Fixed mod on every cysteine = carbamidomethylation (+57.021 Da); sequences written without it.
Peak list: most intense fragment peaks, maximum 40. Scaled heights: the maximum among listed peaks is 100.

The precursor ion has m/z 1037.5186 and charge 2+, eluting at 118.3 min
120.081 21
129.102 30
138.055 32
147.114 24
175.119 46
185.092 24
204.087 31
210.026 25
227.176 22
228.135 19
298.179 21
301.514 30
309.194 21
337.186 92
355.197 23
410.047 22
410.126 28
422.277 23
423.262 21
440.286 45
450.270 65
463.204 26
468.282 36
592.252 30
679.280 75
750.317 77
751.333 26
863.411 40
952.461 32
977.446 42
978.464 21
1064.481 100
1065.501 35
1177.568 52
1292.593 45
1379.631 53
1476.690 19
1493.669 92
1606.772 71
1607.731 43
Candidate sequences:
1. IGPSILNSDLSNLASECQR (confidence 0.99)
Modifications: only the fixed ones | Chemical formula: C85H144N26O32S | Intensity explained: 71% | Cleavages seen: 15 of 18 | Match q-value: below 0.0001 | From protein: Ribulose-phosphate 3-epimerase (DPMN_075366, A0A9D3YJF0) | Order not fixed by the main ion series: I1-G2, P3-S4, C17-Q18
Peaks accounted for:
120.081 21 none
129.102 30 none
138.055 32 none
147.114 24 none
175.119 46 y1
185.092 24 internal PS
204.087 31 none
210.026 25 none
227.176 22 internal IL
228.135 19 internal LN
298.179 21 internal PSI
301.514 30 none
309.194 21 none
337.186 92 b4-18
355.197 23 b4
410.047 22 none
410.126 28 none
422.277 23 none
423.262 21 none
440.286 45 a5
450.270 65 b5-18
463.204 26 y3
468.282 36 b5
592.252 30 y4
679.280 75 y5
750.317 77 y6
751.333 26 none
863.411 40 y7
952.461 32 y17^2
977.446 42 y8
978.464 21 none
1064.481 100 y9
1065.501 35 none
1177.568 52 y10
1292.593 45 y11
1379.631 53 y12
1476.690 19 none
1493.669 92 y13
1606.772 71 y14
1607.731 43 none

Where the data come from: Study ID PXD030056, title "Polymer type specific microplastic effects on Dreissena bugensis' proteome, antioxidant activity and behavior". Sample source (organism): Dreissena rostriformis bugensis. Proteins were cut into peptides with trypsin. The instrument used was Q Exactive HF-X.